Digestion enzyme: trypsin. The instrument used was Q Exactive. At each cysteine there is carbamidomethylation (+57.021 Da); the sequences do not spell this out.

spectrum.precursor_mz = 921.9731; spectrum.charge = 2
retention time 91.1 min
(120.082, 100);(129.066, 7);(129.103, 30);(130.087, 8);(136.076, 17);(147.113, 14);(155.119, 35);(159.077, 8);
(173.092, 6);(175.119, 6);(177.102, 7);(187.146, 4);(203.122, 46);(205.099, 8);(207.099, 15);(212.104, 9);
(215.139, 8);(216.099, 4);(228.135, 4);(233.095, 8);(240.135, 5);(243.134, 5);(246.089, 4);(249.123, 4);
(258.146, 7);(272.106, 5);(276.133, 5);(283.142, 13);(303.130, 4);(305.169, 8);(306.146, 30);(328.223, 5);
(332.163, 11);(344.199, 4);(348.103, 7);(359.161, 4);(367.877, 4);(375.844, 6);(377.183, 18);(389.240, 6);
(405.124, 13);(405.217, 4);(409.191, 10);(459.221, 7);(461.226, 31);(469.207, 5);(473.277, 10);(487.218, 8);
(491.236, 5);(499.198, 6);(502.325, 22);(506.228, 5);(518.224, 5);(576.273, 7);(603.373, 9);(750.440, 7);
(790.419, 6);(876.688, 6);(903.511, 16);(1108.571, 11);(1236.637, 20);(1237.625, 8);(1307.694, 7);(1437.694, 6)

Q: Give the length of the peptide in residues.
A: 18 amino acid residues.

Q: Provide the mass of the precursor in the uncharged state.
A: 1841.932 Da, where the mass equals 2 times (m/z − 1.00728).

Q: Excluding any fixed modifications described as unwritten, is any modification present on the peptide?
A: None.

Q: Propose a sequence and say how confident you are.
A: VMTGFAGATADAFTLLEK
Est. probability: 99%
Not ruled out: n/a

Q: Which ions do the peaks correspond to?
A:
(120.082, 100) [imm(F)];(129.066, 7) [?];(129.103, 30) [y1-H2O+];(130.087, 8) [y1-NH3+];(136.076, 17) [?];(147.113, 14) [y1+];(155.119, 35) [?];(159.077, 8) [?];
(173.092, 6) [?];(175.119, 6) [?];(177.102, 7) [?];(187.146, 4) [?];(203.122, 46) [a2+];(205.099, 8) [?];(207.099, 15) [?];(212.104, 9) [?];
(215.139, 8) [?];(216.099, 4) [?];(228.135, 4) [?];(233.095, 8) [?];(240.135, 5) [?];(243.134, 5) [?];(246.089, 4) [?];(249.123, 4) [?];
(258.146, 7) [y2-H2O+];(272.106, 5) [?];(276.133, 5) [internal-GFA];(283.142, 13) [?];(303.130, 4) [?];(305.169, 8) [?];(306.146, 30) [internal-TGF];(328.223, 5) [internal-TLL];
(332.163, 11) [b3+];(344.199, 4) [?];(348.103, 7) [?];(359.161, 4) [?];(367.877, 4) [?];(375.844, 6) [?];(377.183, 18) [internal-TGFA];(389.240, 6) [y3+];
(405.124, 13) [?];(405.217, 4) [?];(409.191, 10) [?];(459.221, 7) [?];(461.226, 31) [?];(469.207, 5) [?];(473.277, 10) [?];(487.218, 8) [?];
(491.236, 5) [?];(499.198, 6) [?];(502.325, 22) [y4+];(506.228, 5) [?];(518.224, 5) [?];(576.273, 7) [?];(603.373, 9) [y5+];(750.440, 7) [y6+];
(790.419, 6) [?];(876.688, 6) [?];(903.511, 16) [?];(1108.571, 11) [?];(1236.637, 20) [y12+];(1237.625, 8) [?];(1307.694, 7) [y13+];(1437.694, 6) [?]

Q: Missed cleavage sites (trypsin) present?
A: No missed sites.